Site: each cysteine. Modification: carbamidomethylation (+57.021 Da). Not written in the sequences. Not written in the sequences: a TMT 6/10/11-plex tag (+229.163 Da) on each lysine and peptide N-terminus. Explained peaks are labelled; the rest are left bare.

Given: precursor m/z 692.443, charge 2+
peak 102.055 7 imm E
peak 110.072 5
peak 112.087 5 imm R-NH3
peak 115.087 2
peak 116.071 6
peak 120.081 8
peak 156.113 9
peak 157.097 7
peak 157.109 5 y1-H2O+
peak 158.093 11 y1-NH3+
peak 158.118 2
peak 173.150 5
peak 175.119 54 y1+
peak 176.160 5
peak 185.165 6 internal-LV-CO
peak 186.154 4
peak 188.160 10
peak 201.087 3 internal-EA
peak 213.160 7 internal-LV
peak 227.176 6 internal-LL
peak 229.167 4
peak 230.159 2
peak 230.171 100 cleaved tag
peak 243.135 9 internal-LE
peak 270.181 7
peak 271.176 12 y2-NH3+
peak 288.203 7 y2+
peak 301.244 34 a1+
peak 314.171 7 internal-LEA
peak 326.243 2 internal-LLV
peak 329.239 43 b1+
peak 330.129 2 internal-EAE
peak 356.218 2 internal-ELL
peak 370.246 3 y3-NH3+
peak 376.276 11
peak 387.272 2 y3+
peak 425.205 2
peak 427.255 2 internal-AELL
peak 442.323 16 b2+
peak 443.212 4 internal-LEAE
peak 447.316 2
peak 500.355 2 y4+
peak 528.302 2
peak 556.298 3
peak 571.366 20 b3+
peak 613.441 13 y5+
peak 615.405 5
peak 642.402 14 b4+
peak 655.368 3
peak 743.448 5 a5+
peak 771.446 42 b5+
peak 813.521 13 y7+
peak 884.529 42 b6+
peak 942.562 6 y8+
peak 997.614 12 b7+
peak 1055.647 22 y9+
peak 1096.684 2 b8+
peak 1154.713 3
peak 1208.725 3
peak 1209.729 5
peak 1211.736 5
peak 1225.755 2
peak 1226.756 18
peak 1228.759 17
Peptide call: VLEAELLVLR, probability 0.99
Theoretical neutral mass: 1382.8700 Da
Bond coverage: 9 of 9
Taxon: Mus musculus
Stretches of unproven order: none

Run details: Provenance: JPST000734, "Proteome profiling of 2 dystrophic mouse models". The sample analysed here came from Mus musculus. Sample details: strain: C57BL/6 background; material: tibialis anterior muscle; health: mixed: healthy and Duchenne muscular dystrophy models; time: 80 weeks of age; multiplexed genotypes: wild type, mdx, mdx52 (3 mice each); fraction: IEF fraction 47. Proteins were proteolysed with trypsin. These are HCD spectra acquired on Q Exactive.